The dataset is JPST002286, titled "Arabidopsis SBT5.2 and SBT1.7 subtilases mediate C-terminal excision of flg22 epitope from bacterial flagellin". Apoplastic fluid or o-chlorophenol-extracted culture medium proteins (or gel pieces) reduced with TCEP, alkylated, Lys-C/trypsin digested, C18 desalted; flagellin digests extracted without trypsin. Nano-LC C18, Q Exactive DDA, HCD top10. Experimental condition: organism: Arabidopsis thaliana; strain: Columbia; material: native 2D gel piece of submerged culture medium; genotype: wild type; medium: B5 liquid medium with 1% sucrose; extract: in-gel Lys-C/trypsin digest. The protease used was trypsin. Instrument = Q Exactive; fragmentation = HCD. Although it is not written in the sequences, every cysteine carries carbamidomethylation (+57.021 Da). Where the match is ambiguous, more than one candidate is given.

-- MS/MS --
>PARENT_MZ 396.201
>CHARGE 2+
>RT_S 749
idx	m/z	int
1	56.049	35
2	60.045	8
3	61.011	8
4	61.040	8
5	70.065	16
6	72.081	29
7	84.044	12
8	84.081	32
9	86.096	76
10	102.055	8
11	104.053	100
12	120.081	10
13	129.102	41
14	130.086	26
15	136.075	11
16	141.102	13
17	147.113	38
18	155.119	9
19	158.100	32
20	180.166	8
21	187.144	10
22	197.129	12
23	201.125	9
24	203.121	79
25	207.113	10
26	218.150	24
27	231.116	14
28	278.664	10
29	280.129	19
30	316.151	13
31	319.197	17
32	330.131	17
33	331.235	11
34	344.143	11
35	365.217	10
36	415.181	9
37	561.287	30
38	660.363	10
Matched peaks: 147.11 y(1); 218.15 y(2); 331.24 y(3); 561.29 y(5); 660.36 y(6); 231.12 b(2); 129.10 y(1)-H2O; 130.09 y(1)-NH3; 201.13 y(2)-NH3; 203.12 a(2); 330.13 internal VDD; 344.14 internal DDL; 415.18 internal DDLA; 72.08 imm V; 84.08 imm K-NH3; 86.10 imm L/I; 104.05 imm M
Proposed sequence: MVDDLAK 99%
Mods: none; Molecular formula: C33H58N8O12S; Matched intensity: 67%; Stretches of unproven order: none